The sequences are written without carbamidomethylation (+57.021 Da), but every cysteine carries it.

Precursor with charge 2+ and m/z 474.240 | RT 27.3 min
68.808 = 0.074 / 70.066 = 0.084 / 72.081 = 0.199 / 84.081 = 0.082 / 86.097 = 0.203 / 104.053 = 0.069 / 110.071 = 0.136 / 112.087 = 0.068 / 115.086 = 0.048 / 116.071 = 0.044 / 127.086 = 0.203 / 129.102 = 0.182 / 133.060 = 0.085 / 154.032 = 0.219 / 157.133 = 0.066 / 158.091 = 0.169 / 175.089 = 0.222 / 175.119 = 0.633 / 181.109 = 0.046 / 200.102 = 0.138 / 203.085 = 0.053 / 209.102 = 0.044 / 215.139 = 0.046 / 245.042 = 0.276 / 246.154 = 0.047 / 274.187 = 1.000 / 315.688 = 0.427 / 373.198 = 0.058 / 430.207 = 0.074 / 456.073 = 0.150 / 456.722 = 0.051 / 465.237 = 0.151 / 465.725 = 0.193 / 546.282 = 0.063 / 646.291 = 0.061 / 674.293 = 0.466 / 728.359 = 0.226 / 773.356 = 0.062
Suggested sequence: AMDRAEVR, probability 0.85
Formula: C37H66N14O13S
Explained intensity: 63%
From protein: Large ribosomal subunit protein uL15 (rplO, Q9HWF4)
Protein positions: 71-78
Species: Pseudomonas aeruginosa
Measured neutral mass: 946.465 Da
Annotation: [(175.119, "y1+"), (274.187, "y2+"), (315.688, "y5++"), (373.198, "y6++"), (203.085, "b2+"), (674.293, "b6+"), (773.356, "b7+"), (158.091, "y1-NH3+"), (728.359, "y6-NH3+"), (430.207, "y7-NH3++"), (175.089, "a2+"), (465.237, "parent-H2O++"), (465.725, "parent-NH3++"), (72.081, "imm(V)"), (104.053, "imm(M)"), (112.087, "imm(R-NH3)")]

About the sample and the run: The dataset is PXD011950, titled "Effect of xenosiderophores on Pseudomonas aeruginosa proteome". The origin of the sample is Pseudomonas aeruginosa PAO1. Recorded for this sample: strain: PAO1; material: cell lysate; medium: iron-starvation medium. Peptides were produced with trypsin as the protease. Mass spectrometer used: Q Exactive.